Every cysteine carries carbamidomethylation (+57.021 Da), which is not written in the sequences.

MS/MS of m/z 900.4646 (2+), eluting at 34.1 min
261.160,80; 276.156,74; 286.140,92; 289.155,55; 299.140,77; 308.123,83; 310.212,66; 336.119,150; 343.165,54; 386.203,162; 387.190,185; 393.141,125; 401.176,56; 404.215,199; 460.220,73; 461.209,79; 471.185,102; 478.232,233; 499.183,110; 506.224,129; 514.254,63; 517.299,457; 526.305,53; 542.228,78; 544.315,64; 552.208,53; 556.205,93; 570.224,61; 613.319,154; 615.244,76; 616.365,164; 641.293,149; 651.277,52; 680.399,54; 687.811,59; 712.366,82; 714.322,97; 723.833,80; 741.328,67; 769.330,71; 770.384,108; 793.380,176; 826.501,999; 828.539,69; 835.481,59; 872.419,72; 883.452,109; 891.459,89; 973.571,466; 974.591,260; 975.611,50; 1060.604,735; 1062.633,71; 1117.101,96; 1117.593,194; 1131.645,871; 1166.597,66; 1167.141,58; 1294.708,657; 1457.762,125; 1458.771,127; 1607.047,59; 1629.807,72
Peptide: GLN[Deamidated]GYYASFPLVIQEK (tentative, 50%); else GLN[Deamidated]GYYASFPLVLQEK (tentative, 50%)
The I/L forms fit the peaks equally well.
Measured neutral mass: 1798.915 Da
What each peak is for the leading candidate:
mz,ion
276.156,y2
404.215,y3
517.299,y4
616.365,y5
826.501,y7
973.571,y8
1060.604,y9
1131.645,y10
1294.708,y11
1457.762,y12
1629.807,y14
286.140,b3
343.165,b4
506.224,b5
386.203,y3-H2O
387.190,y3-NH3
651.277,b6-H2O
478.232,a5
891.459,p-H2O²⁺
310.212,internal-PLV
336.119,internal-N[Deamidated]GY
499.183,internal-N[Deamidated]GYY
680.399,internal-PLVIQE
1458.771,y12 M+1

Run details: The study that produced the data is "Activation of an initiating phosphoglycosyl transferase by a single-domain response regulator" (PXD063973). The sample is from Myxococcus xanthus DK 1622. The enzyme used for digestion was trypsin. The instrument was Orbitrap Exploris 480, and the fragmentation method was HCD.